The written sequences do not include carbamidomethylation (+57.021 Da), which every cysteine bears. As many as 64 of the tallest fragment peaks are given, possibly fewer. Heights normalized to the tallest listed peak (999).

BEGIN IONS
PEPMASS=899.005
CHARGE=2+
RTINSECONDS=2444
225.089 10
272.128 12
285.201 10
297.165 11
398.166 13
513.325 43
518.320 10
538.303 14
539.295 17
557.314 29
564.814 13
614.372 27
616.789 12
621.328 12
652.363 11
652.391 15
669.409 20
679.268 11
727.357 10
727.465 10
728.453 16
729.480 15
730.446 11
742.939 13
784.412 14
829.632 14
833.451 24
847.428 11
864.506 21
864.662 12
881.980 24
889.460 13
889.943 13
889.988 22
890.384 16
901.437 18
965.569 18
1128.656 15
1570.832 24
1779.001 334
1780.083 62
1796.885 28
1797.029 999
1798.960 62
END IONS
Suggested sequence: QALKDLYTHLTPIQR (fairly high, 90%)
Molecular formula: C81H133N23O23
Matched intensity: 6%
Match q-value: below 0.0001
Peak labels: 614.37 y5+, 864.51 y7+, 965.57 y8+, 564.81 y9++, 538.30 b5-H2O+, 652.36 b6-NH3+, 889.99 precursor-H2O++

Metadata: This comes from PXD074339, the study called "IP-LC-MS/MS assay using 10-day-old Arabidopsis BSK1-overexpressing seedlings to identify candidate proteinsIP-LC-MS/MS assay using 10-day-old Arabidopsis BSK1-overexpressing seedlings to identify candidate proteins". The biological material was derived from Arabidopsis thaliana. Experimental condition: material: seedlings; time: 10 days; extract: anti-GFP immunoprecipitation. Enzyme used for proteolysis: trypsin. Acquisition: CID on timsTOF Pro.